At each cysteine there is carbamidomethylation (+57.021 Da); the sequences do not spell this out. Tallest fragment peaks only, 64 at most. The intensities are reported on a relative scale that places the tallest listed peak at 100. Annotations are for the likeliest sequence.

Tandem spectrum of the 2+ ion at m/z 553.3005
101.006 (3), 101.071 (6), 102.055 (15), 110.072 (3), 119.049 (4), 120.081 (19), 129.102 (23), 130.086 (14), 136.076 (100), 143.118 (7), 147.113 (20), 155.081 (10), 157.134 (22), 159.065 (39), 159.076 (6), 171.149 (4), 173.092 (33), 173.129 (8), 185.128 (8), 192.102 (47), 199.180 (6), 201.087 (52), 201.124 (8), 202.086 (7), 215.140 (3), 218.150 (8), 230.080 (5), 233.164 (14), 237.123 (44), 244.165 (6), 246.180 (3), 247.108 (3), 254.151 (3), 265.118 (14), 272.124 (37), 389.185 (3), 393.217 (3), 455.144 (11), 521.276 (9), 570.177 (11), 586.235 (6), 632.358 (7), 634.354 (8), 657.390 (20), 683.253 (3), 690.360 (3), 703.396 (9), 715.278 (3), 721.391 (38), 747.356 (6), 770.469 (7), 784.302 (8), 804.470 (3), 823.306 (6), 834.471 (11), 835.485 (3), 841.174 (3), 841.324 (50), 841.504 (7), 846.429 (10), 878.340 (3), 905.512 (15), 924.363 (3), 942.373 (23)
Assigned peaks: immonium Q at 101.071, immonium E at 102.055, y_1-H2O at 129.102, y_1-NH3 at 130.086, y_1 at 147.113, a_2 at 173.092, b_2 at 201.087, y_2 at 246.180, b_3 at 272.124, LQM[+15.9949] internal at 389.185, y_3 at 393.217, y_4 at 521.276, y_5 at 634.354, y_6-CH4SO at 657.390, y_6 at 721.391, y_7 at 834.471, y_8 at 905.512
Call: AEAISLQM[+15.9949]VK (prob. 99%)
Chemical formula: C47H84N12O16S | Calculated mass: 1104.5849 Da | Explained intensity: 35% | Bonds covered: 8 of 9 | Protein: TBC1 domain family member 15 (TBC1D15, Q8TC07) | Order not fixed by the main ion series: A1-E2

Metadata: The sample analysed here came from Homo sapiens. Sample conditions: method: Q Exactive, LC-MS/MS. Digestion: trypsin. Precursors were fragmented using HCD.